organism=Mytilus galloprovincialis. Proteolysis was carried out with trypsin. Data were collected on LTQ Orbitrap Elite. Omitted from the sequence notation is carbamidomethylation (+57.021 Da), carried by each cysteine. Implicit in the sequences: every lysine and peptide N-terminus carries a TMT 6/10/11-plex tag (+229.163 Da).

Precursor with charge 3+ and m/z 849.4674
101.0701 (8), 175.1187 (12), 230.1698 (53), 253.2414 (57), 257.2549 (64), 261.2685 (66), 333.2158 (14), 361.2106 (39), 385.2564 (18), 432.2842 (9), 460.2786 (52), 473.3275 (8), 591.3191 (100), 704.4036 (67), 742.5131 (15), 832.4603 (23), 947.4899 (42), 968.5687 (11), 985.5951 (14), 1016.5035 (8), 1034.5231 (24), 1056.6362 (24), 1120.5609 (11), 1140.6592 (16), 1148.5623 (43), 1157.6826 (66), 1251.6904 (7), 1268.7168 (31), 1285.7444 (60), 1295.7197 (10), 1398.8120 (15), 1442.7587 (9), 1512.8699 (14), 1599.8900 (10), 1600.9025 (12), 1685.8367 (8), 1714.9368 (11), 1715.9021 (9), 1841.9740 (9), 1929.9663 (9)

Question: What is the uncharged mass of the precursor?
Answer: 2545.380 Da, found by subtracting 1.00728 from the m/z and multiplying the difference by 3.

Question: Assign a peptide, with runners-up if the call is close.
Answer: MVMIQDSNIQTANEKPLR [99%]

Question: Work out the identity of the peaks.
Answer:
- y1, 175.1187
- y3, 385.2564
- y4, 742.5131
- y6, 985.5951
- y7, 1056.6362
- y8, 1157.6826
- y9, 1285.7444
- y11, 1512.8699
- y12, 1599.8900
- y13, 1714.9368
- b1, 361.2106
- b2, 460.2786
- b3, 591.3191
- b4, 704.4036
- b5, 832.4603
- b6, 947.4899
- b7, 1034.5231
- b8, 1148.5623
- y6-NH3, 968.5687
- y8-NH3, 1140.6592
- y9-NH3, 1268.7168
- b7-H2O, 1016.5035
- a1, 333.2158
- a2, 432.2842
- a8, 1120.5609
- imm. Q, 101.0701
- whole tag, 230.1698
- y12 isotope, 1600.9025

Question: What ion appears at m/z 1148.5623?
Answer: The ion observed at m/z 1148.5623 is b8. It represents the first 8 residues (MVMIQDSN), charge 1+.

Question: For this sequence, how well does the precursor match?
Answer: The expected m/z is 849.4660, making the error +1.6 ppm.

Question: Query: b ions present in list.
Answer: b1, b2, b3, b4, b5, b6, b7 and b8.

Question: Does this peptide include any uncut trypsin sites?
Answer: None were missed.